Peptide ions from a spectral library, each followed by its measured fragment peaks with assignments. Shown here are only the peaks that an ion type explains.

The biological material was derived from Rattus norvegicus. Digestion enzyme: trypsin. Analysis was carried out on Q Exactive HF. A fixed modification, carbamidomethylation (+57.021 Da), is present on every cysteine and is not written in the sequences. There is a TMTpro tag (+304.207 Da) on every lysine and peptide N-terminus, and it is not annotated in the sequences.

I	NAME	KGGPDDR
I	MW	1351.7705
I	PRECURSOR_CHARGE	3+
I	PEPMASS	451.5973
112.087		5 = immonium R-NH3
158.093		5 = y1-NH3
175.119		69 = y1
273.119		7 = y2-NH3
290.146		100 = y2
305.215		5 = whole tag
369.262		2 = b1++
485.198		2 = y4-NH3
502.226		3 = y4
559.247		3 = y5
616.268		9 = y6
851.560		15 = b3
1063.640		30 = b5
1178.673		11 = b6
1352.779		70 = parent
$$$$
Estimated probability: 99%

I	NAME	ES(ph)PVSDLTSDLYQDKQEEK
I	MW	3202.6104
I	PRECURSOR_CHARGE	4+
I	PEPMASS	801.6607
136.076		48 = immonium Y
249.159		23 = int(LY-CO)
277.154		12 = int(LY)
292.129		16 = int(YQ)
304.114		9 = int(TSD)
305.214		20 = whole tag
316.150		7 = int(SDL)
405.213		23 = int(LYQ)
417.197		14 = int(SDLT)
434.256		11 = b1
451.319		100 = y1
503.278		33 = b2-H3PO4
562.349		9 = y2-H2O
580.360		32 = y2
600.331		19 = b3-H3PO4
601.253		11 = b2
676.393		12 = int(QDK)
690.410		10 = int(KQE)
699.398		17 = b4-H3PO4
709.405		24 = y3
769.380		35 = a4
786.429		13 = b5-H3PO4
797.374		84 = b4
837.462		13 = y4
866.396		22 = b5-H2O
884.405		8 = b5
901.457		43 = b6-H3PO4
999.434		69 = b6
1014.539		11 = b7-H3PO4
1112.520		19 = b7
1213.565		19 = b8
1269.765		34 = y5
1384.790		42 = y6
1397.621		8 = b10-H2O
1415.625		13 = b10
1495.824		21 = y7-NH3
1512.849		57 = y7
1675.911		75 = y8
1788.997		23 = y9
1904.027		23 = y10
1991.054		42 = y11
2074.080		9 = y12-H2O
2092.103		32 = y12
$$$$
Estimated probability: 99%

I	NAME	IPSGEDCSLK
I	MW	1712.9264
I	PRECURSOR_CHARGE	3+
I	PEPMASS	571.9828
305.215		32 = whole tag
371.156		5 = int(PSGE)
390.304		19 = a1
418.299		100 = b1
451.320		76 = y1
486.183		15 = int(PSGED)
564.404		33 = y2
584.373		4 = b3-H2O
602.384		17 = b3
641.395		6 = b4-H2O
651.437		25 = y3
659.406		21 = b4
760.452		4 = a5
788.448		7 = b5
903.474		4 = b6
$$$$
Estimated probability: 99%

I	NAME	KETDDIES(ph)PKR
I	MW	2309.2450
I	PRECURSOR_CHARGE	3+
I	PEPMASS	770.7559
175.119		33 = y1
305.214		19 = whole tag
387.251		17 = y4-H3PO4++
508.314		33 = y6-H3PO4++
541.819		7 = b4++
704.472		100 = y3
737.516		9 = b1
764.751		10 = parent-H2O+++
773.494		8 = y4-H3PO4
866.558		7 = b2
902.538		8 = y5-H3PO4
1015.622		24 = y6-H3PO4
1082.633		15 = b4
1130.648		38 = y7-H3PO4
1197.657		69 = b5
1475.764		6 = y10-H3PO4
1508.806		21 = b8-H3PO4
$$$$
Estimated probability: 99%